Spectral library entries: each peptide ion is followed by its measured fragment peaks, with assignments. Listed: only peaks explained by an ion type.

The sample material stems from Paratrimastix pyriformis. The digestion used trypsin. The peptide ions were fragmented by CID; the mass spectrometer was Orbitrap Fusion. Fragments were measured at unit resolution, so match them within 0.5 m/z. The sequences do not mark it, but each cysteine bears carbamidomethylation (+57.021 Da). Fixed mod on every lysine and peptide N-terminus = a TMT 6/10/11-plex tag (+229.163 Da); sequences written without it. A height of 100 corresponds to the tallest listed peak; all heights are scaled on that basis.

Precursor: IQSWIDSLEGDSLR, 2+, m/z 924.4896
343.3 16 b1
375.3 34 y3
471.3 15 b2
547.3 28 y5
744.4 18 b4
857.4 24 b5
858.6 11 b5 isotope
876.3 99 y8
915.6 50 prec-H2O²⁺
972.5 100 b6
991.5 17 y9
1059.6 14 b7
1104.7 13 y10
1154.7 11 b8-H2O
1290.7 21 y11
1301.8 28 b9
1377.8 25 y12
1473.8 49 b11
1505.7 24 y13
Certainty: secure

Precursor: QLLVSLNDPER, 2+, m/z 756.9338
358.3 16 b1
384.1 8 y3-NH3
401.2 100 y3
402.2 37 y3 isotope
471.3 13 b2
584.3 18 b3
683.4 18 b4
725.5 8 y6-H2O
748.7 31 prec-NH3²⁺
770.4 6 b5
830.3 12 y7
831.4 8 y7 isotope
883.7 7 b6
929.4 7 y8
1042.6 6 y9
1112.7 65 b8
Certainty: secure